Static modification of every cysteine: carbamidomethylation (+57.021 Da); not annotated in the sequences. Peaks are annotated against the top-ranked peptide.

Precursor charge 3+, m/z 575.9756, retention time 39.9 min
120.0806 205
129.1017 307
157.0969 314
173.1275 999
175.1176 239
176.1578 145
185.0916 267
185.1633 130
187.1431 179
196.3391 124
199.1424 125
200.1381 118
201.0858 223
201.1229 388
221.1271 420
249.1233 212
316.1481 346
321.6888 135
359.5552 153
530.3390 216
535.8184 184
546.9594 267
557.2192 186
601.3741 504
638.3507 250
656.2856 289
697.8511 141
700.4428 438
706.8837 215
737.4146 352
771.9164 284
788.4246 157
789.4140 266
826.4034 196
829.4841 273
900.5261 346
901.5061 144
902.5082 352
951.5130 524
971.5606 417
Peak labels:
y4	530.3390
y5	601.3741
y6	700.4428
y7	829.4841
y8	900.5261
y9	971.5606
y10^2+	535.8184
y15^3+	546.9594
b2	185.0916
b5	557.2192
b6	656.2856
y1-18	129.1017
y3-17^2+	200.1381
a2	157.0969
Match: SPEDQVVAAEVANLRK, 0.99
Modifications: none; Calculated mass: 1724.9057 Da; Share of listed intensity explained: 37%; Backbone bonds with an ion: 10 of 15; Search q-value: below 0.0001; Protein: NUP160 middle TPR domain-containing protein (npp-6, Q8T8M4); Protein positions: 1481-1496; Measured neutral mass: 1724.905 Da; Stretches of unproven order: E3-Q5, N13-K16

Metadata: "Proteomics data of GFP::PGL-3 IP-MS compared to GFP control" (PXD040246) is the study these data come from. This sample is of Caenorhabditis elegans origin. Recorded for this sample: material: embryos; treatment: heat stress (26 °C); extract: GFP-Trap immunoprecipitation. Proteins were proteolysed with trypsin. Peptides were fragmented with HCD and the spectra were recorded on Orbitrap Exploris 480.